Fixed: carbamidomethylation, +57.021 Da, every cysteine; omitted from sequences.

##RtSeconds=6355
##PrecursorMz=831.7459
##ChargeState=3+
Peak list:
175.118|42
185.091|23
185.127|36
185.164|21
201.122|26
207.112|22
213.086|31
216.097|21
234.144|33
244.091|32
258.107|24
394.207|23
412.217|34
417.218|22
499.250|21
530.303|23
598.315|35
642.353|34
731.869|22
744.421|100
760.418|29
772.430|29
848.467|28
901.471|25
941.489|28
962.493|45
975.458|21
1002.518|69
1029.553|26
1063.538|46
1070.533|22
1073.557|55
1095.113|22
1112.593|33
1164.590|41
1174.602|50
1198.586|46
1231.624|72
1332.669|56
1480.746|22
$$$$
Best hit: GPVGTSVLTEEQMTTMSPTAAAVSK (very likely)
Chemical formula: C104H177N27O39S2
Calculated mass: 2492.2138 Da
Error: +0.8 ppm
Bond coverage: 11 of 24
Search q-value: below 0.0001
Protein match: Nucleoprotein TPR (TPR, A0A671WMD6)
Location: 334-358
Species: Sparus aurata
Measured neutral mass: 2492.216 Da
Order not shown by the fragments: G1-T5, L8-E10, M16-S17, P18-V23, S24-K25
Ions assigned: 744.421 = y8, 1198.586 = b12, 1063.538 = y11, 962.493 = y10, 1164.590 = y12, 598.315 = b7, 412.217 = b5, 234.144 = y2, 941.489 = b10, 394.207 = b5-H2O, 1070.533 = b11, 499.250 = b6

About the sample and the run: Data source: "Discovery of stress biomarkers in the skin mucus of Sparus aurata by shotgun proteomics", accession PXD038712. Source organism: Sparus aurata. Sample conditions: material: skin mucus; treatment: hypoxia. Proteins were cut into peptides with trypsin. The mass spectrometer used for acquisition was Q Exactive.